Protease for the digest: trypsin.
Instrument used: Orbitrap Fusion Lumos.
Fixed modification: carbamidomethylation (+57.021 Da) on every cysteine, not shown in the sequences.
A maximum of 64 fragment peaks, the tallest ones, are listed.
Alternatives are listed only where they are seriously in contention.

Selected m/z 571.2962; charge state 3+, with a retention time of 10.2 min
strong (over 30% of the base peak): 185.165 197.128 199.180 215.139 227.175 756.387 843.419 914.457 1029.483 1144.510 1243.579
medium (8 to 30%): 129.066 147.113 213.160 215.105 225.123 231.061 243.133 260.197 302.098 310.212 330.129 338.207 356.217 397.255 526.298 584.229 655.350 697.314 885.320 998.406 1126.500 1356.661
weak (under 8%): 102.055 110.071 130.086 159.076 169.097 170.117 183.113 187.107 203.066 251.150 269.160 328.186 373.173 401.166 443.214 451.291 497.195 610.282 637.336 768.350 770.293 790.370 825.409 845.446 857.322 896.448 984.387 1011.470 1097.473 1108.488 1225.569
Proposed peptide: EIILVDDASTEEHLK
Posterior probability: 99%
Competing matches: n/a
Mods: none; Error: -0.5 ppm; Intensity explained: 83%; Cleavages seen: 12 of 14; Precursor neutral mass: 1710.867 Da; Residues whose order the peaks leave open: E1-I2, T10-E11
Peak annotations: 147.113 is y1, 260.197 is y2, 397.255 is y3, 526.298 is y4, 756.387 is y6, 843.419 is y7, 914.457 is y8, 1029.483 is y9, 1144.510 is y10, 1243.579 is y11, 1356.661 is y12, 243.133 is b2, 356.217 is b3, 130.086 is y1-17, 637.336 is y5-18, 825.409 is y7-18, 896.448 is y8-18, 1011.470 is y9-18, 1126.500 is y10-18, 1225.569 is y11-18, 225.123 is b2-18, 338.207 is b3-18, 451.291 is b4-18, 102.055 is a1, 215.139 is a2, 159.076 is internal AS, 185.165 is internal LV-28, 187.107 is internal VD-28, 199.180 is internal II-28, 203.066 is internal DD-28, 213.160 is internal LV, 215.105 is internal VD, 227.175 is internal II, 231.061 is internal DD, 251.150 is internal HL, 302.098 is internal DDA, 328.186 is internal LVD, 330.129 is internal VDD, 401.166 is internal VDDA, 443.214 is internal LVDD, 497.195 is internal TEEH, 110.071 is immonium H